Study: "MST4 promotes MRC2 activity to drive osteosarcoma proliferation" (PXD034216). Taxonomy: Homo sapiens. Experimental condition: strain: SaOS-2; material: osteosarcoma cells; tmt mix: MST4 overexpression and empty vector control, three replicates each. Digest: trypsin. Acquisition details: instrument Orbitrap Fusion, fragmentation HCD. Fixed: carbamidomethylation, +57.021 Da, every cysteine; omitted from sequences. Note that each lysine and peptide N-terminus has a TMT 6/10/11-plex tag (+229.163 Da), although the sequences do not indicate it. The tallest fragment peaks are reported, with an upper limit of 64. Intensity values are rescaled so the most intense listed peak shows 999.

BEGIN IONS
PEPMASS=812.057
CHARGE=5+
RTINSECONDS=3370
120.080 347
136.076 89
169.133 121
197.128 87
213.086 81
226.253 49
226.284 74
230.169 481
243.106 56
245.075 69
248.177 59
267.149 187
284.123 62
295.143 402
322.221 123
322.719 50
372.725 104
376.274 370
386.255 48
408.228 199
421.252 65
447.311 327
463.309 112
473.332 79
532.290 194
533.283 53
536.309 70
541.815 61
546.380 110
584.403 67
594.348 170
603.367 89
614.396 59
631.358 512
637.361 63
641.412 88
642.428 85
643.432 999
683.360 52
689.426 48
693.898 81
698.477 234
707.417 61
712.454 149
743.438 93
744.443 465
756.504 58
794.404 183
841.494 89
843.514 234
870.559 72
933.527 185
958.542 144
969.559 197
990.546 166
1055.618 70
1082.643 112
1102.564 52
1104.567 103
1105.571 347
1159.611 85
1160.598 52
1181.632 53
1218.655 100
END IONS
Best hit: STNVIVDSGGFDELGGLLKPTVASQNQNLPVAK 90%
Molecular formula: C171[13C]12H302N43[15N]3O56
Matched intensity: 50%
From protein: Phosphatidylinositol-binding clathrin assembly protein (PICALM, Q13492)
Residues whose order the peaks leave open: S1-N3, S8-G10, F11-Q27, N28-L29
Identified fragments: 120.080 [imm. F], 169.133 [internal-PV-CO], 197.128 [internal-PV], 230.169 [tag ion], 243.106 [internal-QN], 245.075 [internal-DE], 322.221 [y4 2+], 376.274 [y1], 447.311 [y2], 532.290 [b3], 546.380 [y3], 603.367 [a4], 631.358 [b4], 643.432 [y4], 744.443 [b5], 843.514 [b6], 870.559 [y6], 958.542 [b7], 1159.611 [b10]